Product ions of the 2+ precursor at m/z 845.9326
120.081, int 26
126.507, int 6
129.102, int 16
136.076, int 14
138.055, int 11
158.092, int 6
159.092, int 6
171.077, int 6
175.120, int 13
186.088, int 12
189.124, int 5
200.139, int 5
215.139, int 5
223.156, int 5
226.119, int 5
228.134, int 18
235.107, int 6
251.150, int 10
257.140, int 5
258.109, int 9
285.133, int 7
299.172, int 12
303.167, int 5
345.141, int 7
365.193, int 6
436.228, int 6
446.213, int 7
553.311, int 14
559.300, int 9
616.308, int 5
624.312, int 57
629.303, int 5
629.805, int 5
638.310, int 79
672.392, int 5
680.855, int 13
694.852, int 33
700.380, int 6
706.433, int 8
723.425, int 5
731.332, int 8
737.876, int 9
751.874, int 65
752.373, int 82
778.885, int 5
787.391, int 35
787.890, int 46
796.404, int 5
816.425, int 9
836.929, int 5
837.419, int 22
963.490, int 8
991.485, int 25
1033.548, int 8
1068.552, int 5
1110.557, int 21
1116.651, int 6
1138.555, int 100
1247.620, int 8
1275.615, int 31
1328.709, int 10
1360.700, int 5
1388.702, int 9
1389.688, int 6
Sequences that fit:
1. SSTSPDRIFFHLNAV (prob. 99%)
Formula: C76H115N21O23 | Theoretical neutral mass: 1689.8475 Da | Error: +1.9 ppm | Intensity explained: 76% | Bond coverage: 8 of 14 | Source protein: Alpha-1B-glycoprotein (A1BG, P04217) | Taxon: Homo sapiens | Measured neutral mass: 1689.851 Da | Specificity: one end was not made by the enzyme
Ions assigned:
120.081: immonium F
158.092: NA-CO internal
186.088: NA internal
189.124: y2
200.139: LN-CO internal
223.156: HL-CO internal
228.134: LN internal
251.150: HL internal
257.140: FH-CO internal
258.109: b3-H2O
285.133: FH internal
299.172: LNA internal
303.167: y3
345.141: b4-H2O
365.193: HLN internal
436.228: HLNA internal
553.311: y5
629.303: b11-H2O++
629.805: b11-H2O++ isotope
638.310: b11++
694.852: b12++
700.380: y6
731.332: b7
751.874: b13++
752.373: b13++ isotope
778.885: b14-NH3++
787.391: b14++
787.890: b14++ isotope
836.929: parent-H2O++
837.419: parent-NH3++
963.490: a9
991.485: b9
1110.557: a10
1138.555: b10
1247.620: a11
1275.615: b11
1328.709: y11
1360.700: a12
1388.702: b12

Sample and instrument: Organism of origin: Homo sapiens. Recorded for this sample: material: healthy skin; clinical group: healthy volunteer. Proteins were digested with trypsin. Acquired on Q Exactive with HCD.